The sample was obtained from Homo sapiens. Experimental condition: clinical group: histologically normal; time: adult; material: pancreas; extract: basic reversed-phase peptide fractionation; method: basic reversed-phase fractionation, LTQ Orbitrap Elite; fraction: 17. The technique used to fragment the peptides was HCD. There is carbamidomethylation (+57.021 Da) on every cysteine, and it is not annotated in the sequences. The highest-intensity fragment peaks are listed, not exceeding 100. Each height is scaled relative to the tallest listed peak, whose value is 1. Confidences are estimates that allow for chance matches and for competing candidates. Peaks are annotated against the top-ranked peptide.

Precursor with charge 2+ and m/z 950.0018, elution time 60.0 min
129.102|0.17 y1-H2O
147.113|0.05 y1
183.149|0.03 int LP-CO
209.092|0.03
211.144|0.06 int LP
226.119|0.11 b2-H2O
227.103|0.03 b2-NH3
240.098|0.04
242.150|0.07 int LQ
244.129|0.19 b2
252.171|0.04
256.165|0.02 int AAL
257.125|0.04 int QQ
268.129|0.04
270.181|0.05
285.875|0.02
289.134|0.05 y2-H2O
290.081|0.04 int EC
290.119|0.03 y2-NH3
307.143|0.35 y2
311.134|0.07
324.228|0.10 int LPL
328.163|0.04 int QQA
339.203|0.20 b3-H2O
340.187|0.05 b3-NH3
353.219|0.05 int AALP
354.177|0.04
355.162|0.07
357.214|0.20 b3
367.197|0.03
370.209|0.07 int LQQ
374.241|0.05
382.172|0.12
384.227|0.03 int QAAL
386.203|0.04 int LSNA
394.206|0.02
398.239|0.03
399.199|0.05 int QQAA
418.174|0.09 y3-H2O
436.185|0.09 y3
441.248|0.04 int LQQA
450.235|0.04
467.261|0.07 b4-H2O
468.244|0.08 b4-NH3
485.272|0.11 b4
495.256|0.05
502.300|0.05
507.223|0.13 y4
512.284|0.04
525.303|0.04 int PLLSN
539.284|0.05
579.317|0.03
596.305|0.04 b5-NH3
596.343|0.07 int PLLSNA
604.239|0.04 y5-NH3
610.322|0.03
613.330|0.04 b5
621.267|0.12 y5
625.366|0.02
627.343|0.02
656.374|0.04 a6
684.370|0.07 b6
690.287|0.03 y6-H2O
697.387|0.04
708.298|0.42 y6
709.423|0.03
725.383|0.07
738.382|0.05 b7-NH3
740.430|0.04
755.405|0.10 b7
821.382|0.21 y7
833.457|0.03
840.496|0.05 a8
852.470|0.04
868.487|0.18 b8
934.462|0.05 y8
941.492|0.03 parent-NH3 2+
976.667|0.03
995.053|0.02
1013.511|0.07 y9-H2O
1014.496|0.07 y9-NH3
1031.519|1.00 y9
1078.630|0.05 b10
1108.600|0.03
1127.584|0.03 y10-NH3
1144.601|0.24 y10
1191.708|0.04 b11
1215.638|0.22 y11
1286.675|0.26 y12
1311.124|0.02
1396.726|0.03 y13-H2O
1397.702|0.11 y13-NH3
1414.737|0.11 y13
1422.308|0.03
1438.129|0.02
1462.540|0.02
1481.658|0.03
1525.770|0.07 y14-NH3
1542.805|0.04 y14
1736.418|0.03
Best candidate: DKLQQAALPLLSNAECK
Estimated probability: 99%
Runners-up: -
Precursor error: -2.2 ppm
Matched intensity: 82%
Bonds covered: 15 of 16
Order not fixed by the main ion series: D1-K2